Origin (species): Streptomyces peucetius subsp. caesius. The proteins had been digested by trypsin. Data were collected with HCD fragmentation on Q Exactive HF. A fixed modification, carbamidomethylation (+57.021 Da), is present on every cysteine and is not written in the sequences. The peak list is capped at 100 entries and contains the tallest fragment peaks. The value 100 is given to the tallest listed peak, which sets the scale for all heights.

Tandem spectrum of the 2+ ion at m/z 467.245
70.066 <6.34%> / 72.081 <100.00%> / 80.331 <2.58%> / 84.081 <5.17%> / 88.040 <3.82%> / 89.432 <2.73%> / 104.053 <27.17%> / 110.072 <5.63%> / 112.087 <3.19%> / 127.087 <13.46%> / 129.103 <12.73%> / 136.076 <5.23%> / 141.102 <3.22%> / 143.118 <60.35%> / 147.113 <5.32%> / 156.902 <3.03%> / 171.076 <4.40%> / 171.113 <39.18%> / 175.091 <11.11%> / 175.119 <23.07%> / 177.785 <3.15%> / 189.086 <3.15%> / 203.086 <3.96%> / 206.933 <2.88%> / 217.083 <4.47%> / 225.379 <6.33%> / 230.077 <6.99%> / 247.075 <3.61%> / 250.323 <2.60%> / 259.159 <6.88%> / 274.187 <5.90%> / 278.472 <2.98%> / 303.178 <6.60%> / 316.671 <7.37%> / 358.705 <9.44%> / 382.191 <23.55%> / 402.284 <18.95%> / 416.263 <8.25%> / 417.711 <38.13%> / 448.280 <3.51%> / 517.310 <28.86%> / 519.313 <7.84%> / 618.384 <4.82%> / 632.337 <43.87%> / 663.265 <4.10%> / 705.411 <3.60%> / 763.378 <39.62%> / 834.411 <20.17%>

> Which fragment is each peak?
72.08 -> immonium V | 84.08 -> immonium K-NH3 | 88.04 -> immonium D | 104.05 -> immonium M | 112.09 -> immonium R-NH3 | 143.12 -> a2 | 171.11 -> b2 | 175.09 -> int. AM-CO | 175.12 -> y1 | 203.09 -> int. AM | 247.08 -> int. MD | 259.16 -> y4++ | 274.19 -> y2 | 316.67 -> y5++ | 382.19 -> y6++ | 402.28 -> y3 | 417.71 -> y7++ | 517.31 -> y4 | 632.34 -> y5 | 763.38 -> y6 | 834.41 -> y7

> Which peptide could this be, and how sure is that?
VAMDDKVR
Assignment confidence: confident

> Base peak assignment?
The signal at m/z 72.081 is annotated immonium V: the immonium ion of valine.

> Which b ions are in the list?
b2.

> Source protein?
DUF2771 domain-containing protein (OGH68_16170, A0ABY6I9G3), residues 79 to 86.

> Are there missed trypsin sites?
1; cleavage was missed after K6.